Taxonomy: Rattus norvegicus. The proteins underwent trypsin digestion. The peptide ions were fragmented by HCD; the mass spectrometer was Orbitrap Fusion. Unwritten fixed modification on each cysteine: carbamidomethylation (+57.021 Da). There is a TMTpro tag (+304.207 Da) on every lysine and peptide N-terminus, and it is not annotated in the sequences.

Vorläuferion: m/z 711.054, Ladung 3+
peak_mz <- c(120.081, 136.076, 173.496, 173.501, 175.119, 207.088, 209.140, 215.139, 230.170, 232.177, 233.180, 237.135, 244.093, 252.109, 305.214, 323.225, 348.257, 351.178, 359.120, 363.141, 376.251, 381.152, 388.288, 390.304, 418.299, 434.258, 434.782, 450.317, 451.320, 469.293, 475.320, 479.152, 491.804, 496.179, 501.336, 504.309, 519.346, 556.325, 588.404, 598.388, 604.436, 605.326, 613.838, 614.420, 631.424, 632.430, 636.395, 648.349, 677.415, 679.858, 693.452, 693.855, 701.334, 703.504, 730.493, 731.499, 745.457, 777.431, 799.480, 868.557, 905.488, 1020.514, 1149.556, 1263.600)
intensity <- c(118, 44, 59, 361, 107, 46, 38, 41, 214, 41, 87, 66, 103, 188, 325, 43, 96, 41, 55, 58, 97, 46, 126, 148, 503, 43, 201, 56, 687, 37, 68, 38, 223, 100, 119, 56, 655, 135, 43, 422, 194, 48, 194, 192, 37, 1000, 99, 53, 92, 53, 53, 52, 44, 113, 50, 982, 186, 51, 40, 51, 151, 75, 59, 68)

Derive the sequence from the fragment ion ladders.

Converting the precursor at m/z 711.054 (3+) to neutral mass gives 2130.140 Da.

y series | from C-terminus | start H2O + H+ (19.018):
y1 451.320: +432.302 = K(+304.21)
y2 598.388: +147.068 = F
y3 745.457: +147.069 = F
y4 905.488: +160.031 = C(+57.02)
y5 1020.514: +115.026 = D
y6 1149.556: +129.042 = E
y7 1263.600: +114.044 = N
Subtracting the last y ion from MH+: 867.55 = maybe K(+304.21) + M, after taking off the terminal +304.21; order not shown

b ladder, starting at 1.007 for a proton, read from the N-terminus:
b1 418.299: +417.292 = L/I with the terminal +304.21
b2 519.346: +101.047 = T
b3 632.430: +113.084 = L/I
b4 731.499: +99.069 = V
b5 868.557: +137.058 = H

The sequence assigned to this spectrum is ITIVHNEDCFFK, and its computed mass is 2130.143 Da. Note that the steps do not separate L from I.

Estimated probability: 99%
What each peak is:
* 632.430 = b3
* 731.499 = b4
* 451.320 = y1
* 519.346 = b2
* 418.299 = b1
* 598.388 = y2
* 305.214 = intact tag
* 491.804 = b6 2+
* 434.782 = b5 2+
* 613.838 = b8 2+
* 604.436 = a3
* 614.420 = b3-H2O
* 252.109 = internal HN
* 745.457 = y3
* 905.488 = y4
* 390.304 = a1
* 556.325 = b7 2+
* 501.336 = b2-H2O
* 120.081 = imm(F)
* 703.504 = a4
* 244.093 = internal NE
* 496.179 = internal HNED
* 1020.514 = y5
* 1263.600 = y7
* 237.135 = internal VH
* 1149.556 = y6
* 363.141 = internal HNE-H2O
* 359.120 = internal NED
* 693.855 = b9 2+
* 868.557 = b5
* 605.326 = b8-NH3 2+
* 381.152 = internal HNE
* 351.178 = internal VHN
* 215.139 = internal TI
* 209.140 = internal VH-CO